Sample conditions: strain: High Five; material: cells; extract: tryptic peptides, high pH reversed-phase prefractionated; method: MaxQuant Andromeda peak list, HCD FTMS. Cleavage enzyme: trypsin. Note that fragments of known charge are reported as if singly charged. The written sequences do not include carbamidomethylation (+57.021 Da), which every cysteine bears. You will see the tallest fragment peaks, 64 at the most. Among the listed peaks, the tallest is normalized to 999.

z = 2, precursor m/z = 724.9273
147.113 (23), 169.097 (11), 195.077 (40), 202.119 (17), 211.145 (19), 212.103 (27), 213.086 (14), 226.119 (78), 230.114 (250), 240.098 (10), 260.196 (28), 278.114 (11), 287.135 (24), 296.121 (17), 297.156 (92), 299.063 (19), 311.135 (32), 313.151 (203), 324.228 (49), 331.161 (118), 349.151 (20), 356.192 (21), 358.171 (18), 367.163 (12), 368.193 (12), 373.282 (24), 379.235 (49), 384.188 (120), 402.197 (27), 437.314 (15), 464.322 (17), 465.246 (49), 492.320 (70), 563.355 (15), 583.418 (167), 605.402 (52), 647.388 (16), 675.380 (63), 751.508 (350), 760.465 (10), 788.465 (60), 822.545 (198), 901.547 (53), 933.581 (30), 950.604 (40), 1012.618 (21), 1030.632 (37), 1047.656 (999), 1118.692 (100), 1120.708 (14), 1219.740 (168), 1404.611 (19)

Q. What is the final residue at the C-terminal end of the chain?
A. It is lysine (K).

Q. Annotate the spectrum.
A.
147.11  y1
260.20  y2
373.28  y3
583.42  y5
751.51  y7
822.55  y8
950.60  y9
1047.66  y10
1118.69  y11
1219.74  y12
230.11  b2
331.16  b3
402.20  b4
933.58  y9-NH3
1030.63  y10-NH3
212.10  b2-H2O
213.09  b2-NH3
313.15  b3-H2O
384.19  b4-H2O
202.12  a2
169.10  int(AP)
211.15  int(PI)
226.12  int(PQ)
297.16  int(APQ)
324.23  int(PII)
368.19  int(APQA)
379.24  int(PAPI)
437.31  int(PIII)
465.25  int(PQAPA)
492.32  int(PAPII)
605.40  int(PAPIII)

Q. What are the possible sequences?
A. TQTAPQAPAPIIIK
Estimated confidence: confident, 99%

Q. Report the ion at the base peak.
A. m/z 1047.656 corresponds to y10, i.e. the last 10 residues (PQAPAPIIIK), charge 1+.

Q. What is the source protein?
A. Transmembrane protein 256 homolog isoform X1 (LOC113507694, A0A7E5X1T9, Trichoplusia ni), residues 29 to 42.

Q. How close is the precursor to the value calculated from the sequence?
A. The m/z should be 724.9272 in theory, so the error is +0.1 ppm.